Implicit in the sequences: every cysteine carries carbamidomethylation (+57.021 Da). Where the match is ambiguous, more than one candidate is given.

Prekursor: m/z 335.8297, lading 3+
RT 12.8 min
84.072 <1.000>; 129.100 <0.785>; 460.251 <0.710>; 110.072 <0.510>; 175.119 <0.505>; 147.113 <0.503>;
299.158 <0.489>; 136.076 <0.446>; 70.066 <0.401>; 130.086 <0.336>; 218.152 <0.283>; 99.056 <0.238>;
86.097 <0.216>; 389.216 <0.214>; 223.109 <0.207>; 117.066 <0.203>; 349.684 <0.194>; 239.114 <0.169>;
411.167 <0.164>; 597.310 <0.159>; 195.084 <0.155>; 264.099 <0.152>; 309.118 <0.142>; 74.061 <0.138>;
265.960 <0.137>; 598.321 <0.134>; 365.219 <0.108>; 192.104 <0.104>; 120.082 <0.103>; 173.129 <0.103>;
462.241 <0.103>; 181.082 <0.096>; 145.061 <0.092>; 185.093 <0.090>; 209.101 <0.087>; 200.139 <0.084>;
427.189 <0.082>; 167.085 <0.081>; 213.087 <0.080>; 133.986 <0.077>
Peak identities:
m/z 175.12: y1 +R
m/z 389.22: y3 +VD
m/z 460.25: y4 +A
m/z 597.31: y5 +H
m/z 299.16: y5²⁺
m/z 349.68: y6²⁺ +T
m/z 145.06: b2 +GS
m/z 117.07: a2
m/z 74.06: immonium T
m/z 110.07: immonium H
m/z 136.08: immonium Y
Candidate: GSYTHAVDR (0.99)
Modified residues: none
Calculated monoisotopic mass: 1004.4676 Da
Intensity explained: 37%
Backbone bonds with an ion: 6 of 8
Protein: DNA-entry nuclease (endA, P0A3S3)
Species: Streptococcus pneumoniae
Neutral mass: 1004.467 Da

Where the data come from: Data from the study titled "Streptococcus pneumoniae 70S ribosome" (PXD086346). The origin of the sample is Streptococcus pneumoniae TIGR4. Conditions of this sample: strain: TIGR4; material: purified 70S ribosome; genotype: wild type; extract: in-gel trypsin digest, three gel slices. Protease: trypsin. Instrument for these spectra: Q Exactive HF.